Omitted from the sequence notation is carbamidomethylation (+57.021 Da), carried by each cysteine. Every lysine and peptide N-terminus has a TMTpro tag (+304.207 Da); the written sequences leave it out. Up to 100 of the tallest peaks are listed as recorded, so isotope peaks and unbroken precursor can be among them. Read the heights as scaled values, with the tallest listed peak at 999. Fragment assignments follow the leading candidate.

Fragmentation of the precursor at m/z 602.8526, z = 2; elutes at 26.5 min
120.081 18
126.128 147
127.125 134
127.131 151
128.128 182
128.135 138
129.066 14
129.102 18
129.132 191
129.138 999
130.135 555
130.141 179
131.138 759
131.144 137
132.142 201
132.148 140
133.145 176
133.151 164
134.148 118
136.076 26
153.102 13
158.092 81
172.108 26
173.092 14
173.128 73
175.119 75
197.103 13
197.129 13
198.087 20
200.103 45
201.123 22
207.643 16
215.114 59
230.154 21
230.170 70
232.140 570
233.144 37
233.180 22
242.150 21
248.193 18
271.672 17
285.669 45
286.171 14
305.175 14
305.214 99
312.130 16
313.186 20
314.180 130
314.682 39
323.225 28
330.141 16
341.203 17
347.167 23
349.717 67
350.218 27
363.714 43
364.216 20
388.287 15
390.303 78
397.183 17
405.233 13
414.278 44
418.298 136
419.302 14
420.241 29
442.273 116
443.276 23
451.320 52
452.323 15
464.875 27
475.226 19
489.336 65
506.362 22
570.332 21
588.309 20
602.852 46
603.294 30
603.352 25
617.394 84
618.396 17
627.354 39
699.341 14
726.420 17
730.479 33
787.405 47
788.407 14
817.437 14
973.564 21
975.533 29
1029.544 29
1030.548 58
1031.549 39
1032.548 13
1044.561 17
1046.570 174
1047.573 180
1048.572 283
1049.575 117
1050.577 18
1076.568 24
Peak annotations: 175.119 y1, 232.140 y2, 347.167 y3, 475.226 y4, 588.309 y5, 787.405 y7, 418.298 b1, 489.336 b2, 617.394 b3, 730.479 b4, 973.564 b6, 158.092 y1-NH3, 215.114 y2-NH3, 330.141 y3-NH3, 699.341 y6-NH3, 390.303 a1, 602.852 precursor^2, 313.186 internal AQL, 305.214 tag ion, 126.128 reporter, 127.125 reporter, 127.131 reporter, 128.128 reporter, 128.135 reporter, 129.132 reporter, 129.138 reporter, 130.135 reporter, 130.141 reporter, 131.138 reporter, 131.144 reporter, 132.142 reporter, 132.148 reporter, 133.145 reporter, 133.151 reporter, 134.148 reporter, 233.144 y2+i, 419.302 b1+i, 603.352 precursor^2+i, 618.396 b3+i, 788.407 y7+i
Putative peptide: IAQLQDGR
Posterior probability: 0.99
Mods: only the fixed ones
Formula: C45[13C]7H90N14[15N]2O16
Calculated mass: 1203.6896 Da
Mass error: +0.8 ppm
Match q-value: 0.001
Taxon: Rattus norvegicus
Precursor neutral mass: 1203.691 Da

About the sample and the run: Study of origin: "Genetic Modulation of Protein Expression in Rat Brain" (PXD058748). The sample was obtained from Rattus norvegicus. Experimental condition: material: whole brain. Protease for the digest: trypsin. Which instrument and fragmentation? Orbitrap Fusion and HCD.